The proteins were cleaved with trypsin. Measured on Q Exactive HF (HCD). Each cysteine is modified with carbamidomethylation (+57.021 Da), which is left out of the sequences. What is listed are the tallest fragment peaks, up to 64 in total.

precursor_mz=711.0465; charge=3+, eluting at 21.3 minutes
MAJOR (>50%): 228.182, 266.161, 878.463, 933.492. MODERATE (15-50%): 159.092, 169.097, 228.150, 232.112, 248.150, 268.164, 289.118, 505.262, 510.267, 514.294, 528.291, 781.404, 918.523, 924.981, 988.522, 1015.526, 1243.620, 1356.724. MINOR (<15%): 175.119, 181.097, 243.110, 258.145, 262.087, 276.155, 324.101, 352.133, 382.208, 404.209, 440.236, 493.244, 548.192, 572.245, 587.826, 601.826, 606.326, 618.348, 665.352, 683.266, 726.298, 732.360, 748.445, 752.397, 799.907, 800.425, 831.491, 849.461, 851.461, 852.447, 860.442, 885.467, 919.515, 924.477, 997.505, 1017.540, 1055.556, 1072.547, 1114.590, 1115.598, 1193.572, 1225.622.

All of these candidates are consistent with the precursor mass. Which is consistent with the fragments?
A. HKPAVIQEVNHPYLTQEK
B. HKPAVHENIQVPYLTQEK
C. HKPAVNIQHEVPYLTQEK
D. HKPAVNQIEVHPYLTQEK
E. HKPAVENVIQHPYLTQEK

D - HKPAVNQIEVHPYLTQEK. b and y ion matches: 11 for A, 10 for B, 11 for C, 15 for D and 11 for E.

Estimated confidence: 0.99
What each peak is: {"276.155": "y2", "404.209": "y3", "505.262": "y4", "618.348": "y5", "781.404": "y6", "878.463": "y7", "1015.526": "y8", "1114.590": "y9", "1243.620": "y10", "1356.724": "y11", "799.907": "y13++", "849.461": "y14++", "933.492": "y16++", "266.161": "b2", "1017.540": "b9", "258.145": "y2-H2O", "382.208": "y6-H2O++", "860.442": "y7-H2O", "997.505": "y8-H2O", "1225.622": "y10-H2O", "924.477": "y16-H2O++", "924.981": "y16-NH3++", "988.522": "y17-H2O++", "248.150": "b2-H2O", "169.097": "internal PA", "243.110": "internal NQ", "268.164": "internal PAV", "510.267": "internal PAVNQ", "732.360": "internal PYLTQE", "1115.598": "y9 isotope"}